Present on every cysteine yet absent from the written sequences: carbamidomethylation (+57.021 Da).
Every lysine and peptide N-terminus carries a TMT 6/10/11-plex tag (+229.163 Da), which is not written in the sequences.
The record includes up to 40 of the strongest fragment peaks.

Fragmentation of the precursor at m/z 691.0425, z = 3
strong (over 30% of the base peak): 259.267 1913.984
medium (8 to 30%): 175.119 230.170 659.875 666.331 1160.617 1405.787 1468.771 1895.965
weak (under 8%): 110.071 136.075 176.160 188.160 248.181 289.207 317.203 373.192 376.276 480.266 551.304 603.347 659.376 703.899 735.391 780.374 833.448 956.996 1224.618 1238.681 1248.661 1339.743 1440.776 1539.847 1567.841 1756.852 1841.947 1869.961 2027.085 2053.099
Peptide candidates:
1. SYADNTKTEVVTER (prob. 99%)
PTMs: only the fixed ones | Chemical formula: C83[13C]8H149N21[15N]2O31 | Calculated mass: 2070.0999 Da | Mass error: +2.8 ppm | Explained intensity: 30% | Bond coverage: 9 of 13 | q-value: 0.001 | Species: Bacillus subtilis
Assignments: 136.075 = Y immonium; 175.119 = y1; 230.170 = tag ion; 289.207 = a1; 317.203 = b1; 480.266 = b2; 551.304 = b3; 603.347 = y5; 666.331 = b4; 780.374 = b5; 1238.681 = b7; 1405.787 = y10; 1440.776 = a9; 1468.771 = b9; 1539.847 = a10; 1567.841 = b10

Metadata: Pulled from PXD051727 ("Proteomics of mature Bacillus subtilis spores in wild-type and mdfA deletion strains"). Species: Bacillus subtilis PY79. Sample details: strain: PY79; material: mature spores; extract: high pH reversed-phase peptide fraction; fraction: 2. Digestion: trypsin. The experiment used Orbitrap Fusion as its mass spectrometer.